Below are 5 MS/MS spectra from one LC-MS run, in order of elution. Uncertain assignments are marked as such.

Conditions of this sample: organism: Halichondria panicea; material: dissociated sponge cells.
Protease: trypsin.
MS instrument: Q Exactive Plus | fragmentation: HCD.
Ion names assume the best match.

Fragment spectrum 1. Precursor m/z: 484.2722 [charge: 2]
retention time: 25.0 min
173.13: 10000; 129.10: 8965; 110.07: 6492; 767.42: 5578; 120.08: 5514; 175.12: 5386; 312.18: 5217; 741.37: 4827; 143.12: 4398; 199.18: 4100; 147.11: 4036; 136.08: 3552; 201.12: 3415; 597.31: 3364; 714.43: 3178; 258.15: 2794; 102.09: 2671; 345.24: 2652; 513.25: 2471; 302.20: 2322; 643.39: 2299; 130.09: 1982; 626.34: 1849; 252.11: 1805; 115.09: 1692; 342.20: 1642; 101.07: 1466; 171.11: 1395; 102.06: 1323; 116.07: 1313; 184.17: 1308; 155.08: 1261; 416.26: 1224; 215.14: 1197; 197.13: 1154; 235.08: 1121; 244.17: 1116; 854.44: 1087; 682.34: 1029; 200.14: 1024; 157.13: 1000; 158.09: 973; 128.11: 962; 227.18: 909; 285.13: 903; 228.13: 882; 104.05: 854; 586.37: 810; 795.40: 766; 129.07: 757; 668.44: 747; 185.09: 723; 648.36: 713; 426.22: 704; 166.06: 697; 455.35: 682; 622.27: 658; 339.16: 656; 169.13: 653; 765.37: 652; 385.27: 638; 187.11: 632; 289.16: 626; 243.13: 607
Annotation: 110.07: immonium H; 158.09: y1-NH3; 175.12: y1; 199.18: a2; 227.18: b2; 289.16: y2; 342.20: b3; 426.22: y3; 513.25: y4; 626.34: y5; 741.37: y6; 854.44: y7
Proposed peptide: IIDLSHNR (0.50); else LLDLSHNR (0.50)
The I/L forms fit the peaks equally well.
Observed mass: 966.530 Da

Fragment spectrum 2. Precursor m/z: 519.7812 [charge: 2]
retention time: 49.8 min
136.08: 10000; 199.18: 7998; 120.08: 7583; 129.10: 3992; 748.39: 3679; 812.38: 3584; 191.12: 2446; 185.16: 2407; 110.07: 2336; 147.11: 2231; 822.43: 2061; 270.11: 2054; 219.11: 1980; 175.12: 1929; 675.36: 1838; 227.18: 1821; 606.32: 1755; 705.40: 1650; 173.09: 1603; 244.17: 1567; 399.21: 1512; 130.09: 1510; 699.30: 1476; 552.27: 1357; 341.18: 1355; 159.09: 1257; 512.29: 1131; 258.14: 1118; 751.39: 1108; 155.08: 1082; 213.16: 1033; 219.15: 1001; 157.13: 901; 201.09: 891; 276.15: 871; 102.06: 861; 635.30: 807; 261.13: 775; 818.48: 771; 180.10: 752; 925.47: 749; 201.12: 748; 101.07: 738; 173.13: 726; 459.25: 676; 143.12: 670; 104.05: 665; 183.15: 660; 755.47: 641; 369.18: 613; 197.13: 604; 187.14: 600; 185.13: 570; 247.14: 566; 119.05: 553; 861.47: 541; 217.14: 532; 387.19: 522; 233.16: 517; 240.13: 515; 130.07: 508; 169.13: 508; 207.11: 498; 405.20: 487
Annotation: 102.06: immonium E; 104.05: immonium M; 120.08: immonium F; 129.10: y1-H2O; 130.09: y1-NH3; 147.11: y1; 199.18: a2; 227.18: b2; 258.14: y2-H2O; 276.15: y2; 387.19: y3-H2O; 405.20: y3; 552.27: y4; 699.30: y5; 748.39: y6-CH4SO; 812.38: y6; 861.47: y7-CH4SO; 925.47: y7
Proposed peptide: IILM(ox)FEEK (0.50); else LILM(ox)FEEK (0.50)
The I/L forms fit the peaks equally well.
Observed mass: 1037.548 Da

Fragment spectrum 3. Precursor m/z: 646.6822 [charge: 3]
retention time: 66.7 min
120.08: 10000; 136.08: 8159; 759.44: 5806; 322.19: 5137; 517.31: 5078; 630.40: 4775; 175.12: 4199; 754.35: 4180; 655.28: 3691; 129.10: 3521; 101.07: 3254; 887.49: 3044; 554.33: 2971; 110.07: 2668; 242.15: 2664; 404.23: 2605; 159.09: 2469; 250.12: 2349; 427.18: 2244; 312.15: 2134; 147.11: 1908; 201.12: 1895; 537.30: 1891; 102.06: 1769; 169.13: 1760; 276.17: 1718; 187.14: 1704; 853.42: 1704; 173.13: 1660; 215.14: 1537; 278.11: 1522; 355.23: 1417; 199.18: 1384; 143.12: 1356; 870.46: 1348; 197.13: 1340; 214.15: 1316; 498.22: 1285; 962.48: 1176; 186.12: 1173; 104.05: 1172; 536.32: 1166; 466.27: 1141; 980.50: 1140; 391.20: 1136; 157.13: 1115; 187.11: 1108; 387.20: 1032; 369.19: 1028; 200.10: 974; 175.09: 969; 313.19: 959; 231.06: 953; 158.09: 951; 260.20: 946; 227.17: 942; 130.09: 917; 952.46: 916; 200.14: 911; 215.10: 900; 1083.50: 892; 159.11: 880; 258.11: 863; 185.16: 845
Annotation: 101.07: a1; 102.06: immonium E; 158.09: y1-NH3; 175.12: y1; 214.15: a2; 242.15: b2; 276.17: y2; 312.15: int PVD; 313.19: int LQA; 355.23: b3; 387.20: y3-NH3; 404.23: y3; 427.18: int PVDD; 466.27: b4-NH3; 498.22: int PVDDA; 517.31: y4; 536.32: b5-H2O; 537.30: b5-NH3; 554.33: b5; 630.40: y5; 759.44: y6; 870.46: y7-NH3; 887.49: y7; 962.48: b9-H2O; 980.50: b9
Proposed peptide: QLLQAPVDDAQEILQTR (0.99)
Precursor mass error: +1.5 ppm
Matched intensity: 42%
Observed mass: 1937.025 Da

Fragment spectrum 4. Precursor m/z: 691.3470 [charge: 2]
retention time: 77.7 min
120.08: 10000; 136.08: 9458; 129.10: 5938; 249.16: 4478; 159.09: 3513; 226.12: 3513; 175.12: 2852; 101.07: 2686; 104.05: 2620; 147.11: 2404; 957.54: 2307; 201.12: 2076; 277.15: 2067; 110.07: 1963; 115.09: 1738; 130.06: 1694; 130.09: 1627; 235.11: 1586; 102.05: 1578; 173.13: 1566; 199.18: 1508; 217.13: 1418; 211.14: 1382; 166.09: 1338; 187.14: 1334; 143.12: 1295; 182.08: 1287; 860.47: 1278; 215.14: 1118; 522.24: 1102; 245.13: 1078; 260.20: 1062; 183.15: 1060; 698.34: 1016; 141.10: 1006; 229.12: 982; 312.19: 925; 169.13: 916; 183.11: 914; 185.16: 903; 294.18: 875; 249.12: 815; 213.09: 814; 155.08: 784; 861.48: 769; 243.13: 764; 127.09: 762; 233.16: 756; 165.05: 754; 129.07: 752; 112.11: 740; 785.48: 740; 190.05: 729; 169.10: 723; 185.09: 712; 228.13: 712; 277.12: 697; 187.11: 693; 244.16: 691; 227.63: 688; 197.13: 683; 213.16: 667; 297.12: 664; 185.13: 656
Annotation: none made
Proposed peptide: no confident match
Observed mass: 1380.679 Da

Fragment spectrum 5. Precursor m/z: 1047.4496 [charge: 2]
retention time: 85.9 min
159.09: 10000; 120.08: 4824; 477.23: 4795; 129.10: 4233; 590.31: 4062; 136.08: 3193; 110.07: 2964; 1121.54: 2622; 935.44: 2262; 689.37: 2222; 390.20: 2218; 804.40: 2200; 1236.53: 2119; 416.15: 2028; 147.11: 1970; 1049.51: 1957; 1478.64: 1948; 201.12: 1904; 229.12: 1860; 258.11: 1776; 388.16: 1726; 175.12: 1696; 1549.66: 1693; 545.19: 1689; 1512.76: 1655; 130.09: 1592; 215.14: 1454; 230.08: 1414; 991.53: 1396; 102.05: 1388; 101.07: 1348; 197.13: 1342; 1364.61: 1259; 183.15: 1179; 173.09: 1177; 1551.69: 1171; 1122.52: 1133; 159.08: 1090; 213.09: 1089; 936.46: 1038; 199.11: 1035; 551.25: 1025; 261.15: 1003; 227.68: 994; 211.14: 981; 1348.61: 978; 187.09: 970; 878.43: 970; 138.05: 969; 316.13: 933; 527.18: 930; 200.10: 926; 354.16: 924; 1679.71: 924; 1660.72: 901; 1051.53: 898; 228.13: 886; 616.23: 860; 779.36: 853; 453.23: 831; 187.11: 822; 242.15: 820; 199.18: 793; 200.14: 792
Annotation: 101.07: immonium Q; 102.05: a1; 129.10: y1-H2O; 130.09: y1-NH3; 147.11: y1; 159.08: a2; 159.09: immonium W; 390.20: y4; 416.15: int NDW; 477.23: y5; 527.18: b5-H2O; 545.19: b5; 590.31: y6; 616.23: b6; 689.37: y7; 804.40: y8; 935.44: y9; 1121.54: y10; 1236.53: y11; 1478.64: y13; 1549.66: y14
Proposed peptide: EGGWDAQNDWMDVLSGGEK (0.98)
Precursor mass error: +2.4 ppm
Matched intensity: 48%
Observed mass: 2092.885 Da